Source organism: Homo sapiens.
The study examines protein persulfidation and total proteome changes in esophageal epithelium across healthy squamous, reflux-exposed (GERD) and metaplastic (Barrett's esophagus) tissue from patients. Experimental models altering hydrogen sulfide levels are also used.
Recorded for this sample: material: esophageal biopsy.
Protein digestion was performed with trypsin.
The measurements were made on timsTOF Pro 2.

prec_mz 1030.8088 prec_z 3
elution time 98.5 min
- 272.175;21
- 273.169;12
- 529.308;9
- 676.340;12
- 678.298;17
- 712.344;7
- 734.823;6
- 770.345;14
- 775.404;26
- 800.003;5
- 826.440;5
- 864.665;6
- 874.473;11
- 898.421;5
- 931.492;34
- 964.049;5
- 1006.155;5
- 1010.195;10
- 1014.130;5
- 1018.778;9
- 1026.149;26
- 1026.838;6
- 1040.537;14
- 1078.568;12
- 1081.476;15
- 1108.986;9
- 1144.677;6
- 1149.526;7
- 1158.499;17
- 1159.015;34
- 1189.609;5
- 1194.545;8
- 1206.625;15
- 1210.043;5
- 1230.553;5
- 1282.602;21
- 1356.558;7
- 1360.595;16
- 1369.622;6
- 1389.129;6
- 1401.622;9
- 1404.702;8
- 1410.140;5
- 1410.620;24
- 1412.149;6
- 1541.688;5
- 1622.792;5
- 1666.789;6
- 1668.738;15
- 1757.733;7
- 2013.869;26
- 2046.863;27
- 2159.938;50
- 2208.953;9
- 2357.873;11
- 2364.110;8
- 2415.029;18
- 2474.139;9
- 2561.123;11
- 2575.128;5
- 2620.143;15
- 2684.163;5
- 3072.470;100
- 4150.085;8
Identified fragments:
272.175: y2
529.308: y5
676.340: y6
775.404: y7
874.473: y8
931.492: y9
1078.568: y10
1206.625: y11
1622.792: y15
678.298: b11²⁺
734.823: b12²⁺
770.345: b13²⁺
1668.738: b14
2159.938: b18
1108.986: b19²⁺
1158.499: b20²⁺
1360.595: b24²⁺
1410.140: b25²⁺
1189.609: y11-NH3
1404.702: y13-H2O
1149.526: b20-H2O²⁺
1401.622: b25-NH3²⁺
Call: M[+15.9949]LSELKDEYDDLAESEQFGVVM[+15.9949]GTVPR, almost certain
Modifications: oxidation on M1 and oxidation on M22
Formula: C132H208N32O49S2
Monoisotopic mass: 3089.4209 Da
Bond coverage: 13 of 26
Source protein: Protein diaphanous homolog 1 (DIAPH1, O60610)
Position in protein: 906-932
Protein's organism: Homo sapiens
Observed mass: 3089.405 Da
Stretches of unproven order: M1-D11, S15-E16, G23-T24, P26-R27